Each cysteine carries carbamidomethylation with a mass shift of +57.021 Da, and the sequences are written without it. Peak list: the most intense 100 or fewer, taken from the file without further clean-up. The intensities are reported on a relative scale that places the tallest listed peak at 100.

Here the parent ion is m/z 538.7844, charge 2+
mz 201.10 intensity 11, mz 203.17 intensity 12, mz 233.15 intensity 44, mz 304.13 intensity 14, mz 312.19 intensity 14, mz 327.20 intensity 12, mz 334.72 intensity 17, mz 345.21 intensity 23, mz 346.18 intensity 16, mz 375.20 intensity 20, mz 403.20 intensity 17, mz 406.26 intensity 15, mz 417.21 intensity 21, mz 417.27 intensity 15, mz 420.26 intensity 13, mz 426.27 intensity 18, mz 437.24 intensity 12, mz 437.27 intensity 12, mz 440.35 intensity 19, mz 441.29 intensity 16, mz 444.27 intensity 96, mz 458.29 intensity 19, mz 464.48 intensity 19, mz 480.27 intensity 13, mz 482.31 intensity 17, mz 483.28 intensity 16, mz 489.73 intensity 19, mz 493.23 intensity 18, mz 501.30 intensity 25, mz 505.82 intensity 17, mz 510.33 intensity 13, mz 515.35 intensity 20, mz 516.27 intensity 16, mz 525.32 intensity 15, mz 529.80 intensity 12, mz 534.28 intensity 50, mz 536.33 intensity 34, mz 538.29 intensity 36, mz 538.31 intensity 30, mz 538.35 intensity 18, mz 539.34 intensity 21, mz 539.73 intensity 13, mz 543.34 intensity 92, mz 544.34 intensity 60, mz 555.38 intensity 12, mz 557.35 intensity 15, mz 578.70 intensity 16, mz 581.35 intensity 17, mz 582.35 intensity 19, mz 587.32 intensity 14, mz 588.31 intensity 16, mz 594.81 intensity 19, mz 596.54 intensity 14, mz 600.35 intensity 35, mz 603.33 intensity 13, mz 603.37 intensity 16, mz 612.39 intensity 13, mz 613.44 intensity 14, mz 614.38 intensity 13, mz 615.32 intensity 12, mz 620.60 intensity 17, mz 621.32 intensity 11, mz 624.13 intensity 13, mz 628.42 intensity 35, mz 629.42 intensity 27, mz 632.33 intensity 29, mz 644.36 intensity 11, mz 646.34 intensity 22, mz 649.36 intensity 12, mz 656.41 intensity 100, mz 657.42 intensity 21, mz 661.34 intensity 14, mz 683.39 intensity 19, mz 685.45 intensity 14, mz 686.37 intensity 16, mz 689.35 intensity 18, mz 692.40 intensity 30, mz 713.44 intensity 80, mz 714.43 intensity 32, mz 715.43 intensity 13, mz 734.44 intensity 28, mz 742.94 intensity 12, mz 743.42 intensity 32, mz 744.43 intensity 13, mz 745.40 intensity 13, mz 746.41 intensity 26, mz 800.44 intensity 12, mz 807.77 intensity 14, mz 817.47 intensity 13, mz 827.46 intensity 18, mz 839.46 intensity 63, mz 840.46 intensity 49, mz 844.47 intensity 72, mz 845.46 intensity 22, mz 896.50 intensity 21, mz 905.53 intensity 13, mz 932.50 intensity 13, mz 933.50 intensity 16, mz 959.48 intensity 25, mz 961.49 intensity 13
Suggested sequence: TDKVVIGMDV - confident
Elemental formula: C46H81N11O16S; Theoretical neutral mass: 1075.5583 Da; Precursor error: -3.8 ppm; Share of listed intensity explained: 32%; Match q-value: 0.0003; Protein: Alpha-enolase (ENO1, P06733); Position in protein: 237-246; Protein's organism: Homo sapiens; Neutral mass: 1075.554 Da; Residues whose order the peaks leave open: T1-K3
Explained peaks: y2 233.15, b3-H2O 327.20, b3 345.21, y4-H2O 403.20, b4-H2O 426.27, b4 444.27, b5-H2O 525.32, precursor-H2O 2+ 529.80, y5 534.28, b5 543.34, b6 656.41, b6 isotope 657.42, b7 713.44, b7 isotope 714.43, b8-NH3 827.46, b8 844.47, b8 isotope 845.46, b9 959.48

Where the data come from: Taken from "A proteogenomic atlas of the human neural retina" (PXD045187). The sample material stems from Homo sapiens. Conditions of this sample: material: neural retina; clinical group: healthy (no visual impairment). Digestion enzyme: chymotrypsin. The spectra were recorded on timsTOF Pro 2. Fragments were measured at unit resolution, so match them within 0.5 m/z.